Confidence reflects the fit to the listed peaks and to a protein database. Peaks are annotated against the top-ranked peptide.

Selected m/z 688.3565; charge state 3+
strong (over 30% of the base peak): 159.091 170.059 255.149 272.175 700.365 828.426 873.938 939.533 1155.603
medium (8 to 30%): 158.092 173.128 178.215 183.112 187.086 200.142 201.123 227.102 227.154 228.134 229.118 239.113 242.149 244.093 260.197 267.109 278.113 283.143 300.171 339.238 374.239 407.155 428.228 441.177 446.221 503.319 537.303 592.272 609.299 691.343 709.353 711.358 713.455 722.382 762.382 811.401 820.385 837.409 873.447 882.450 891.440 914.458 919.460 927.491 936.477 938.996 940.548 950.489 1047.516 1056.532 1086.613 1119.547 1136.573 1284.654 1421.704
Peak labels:
ion	m/z
y2 +IK	260.197
y3 +N	374.239
y4 +Y	537.303
y5 +Y	700.365
y6 +Q	828.426
y7 +V	927.491
y8 +E	1056.532
y9 +V	1155.603
y10 +E	1284.654
y11 +H	1421.704
y11 2+	711.358
y14 2+ +QLT	882.450
y15 2+ +L	938.996
b2 +WL	300.171
b3 +Q	428.228
b9	1136.573
y6-NH3	811.401
y14-H2O 2+	873.447
y14-NH3 2+	873.938
b7-NH3	891.440
b7-NH3 2+	446.221
b9-NH3	1119.547
a2	272.175
EV-CO internal	201.123
VQ internal	228.134
EV internal	229.118
TH internal	239.113
LQ internal	242.149
HE internal	267.109
YN internal	278.113
YYN internal	441.177
imm(W)	159.091
What it could be: {"WLQLTHEVEVQYYNIK": "99%"}
Mods: none
Chemical formula: C97H143N23O27
Mass error: -2.3 ppm
Intensity explained: 59%
Backbone bonds with an ion: 13 of 15
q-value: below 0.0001
Observed mass: 2062.048 Da
Order not shown by the fragments: L4-T5, I15-K16
Likely co-fragmented peptide: NALKQETEVELYNEFPEPIKLDK, 4+, precursor 687.61. Ions: y4 503.319, y6 713.455, b8 914.458, y9 1086.613

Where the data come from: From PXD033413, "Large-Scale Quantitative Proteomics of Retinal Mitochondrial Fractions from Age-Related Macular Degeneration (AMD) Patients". Origin (species): Homo sapiens. Sample conditions: material: retinal pigment epithelium, organelle-enriched fraction; clinical group: early AMD (Minnesota Grading System stage 2). Protease for the digest: trypsin. Spectrometer: Orbitrap Fusion Lumos.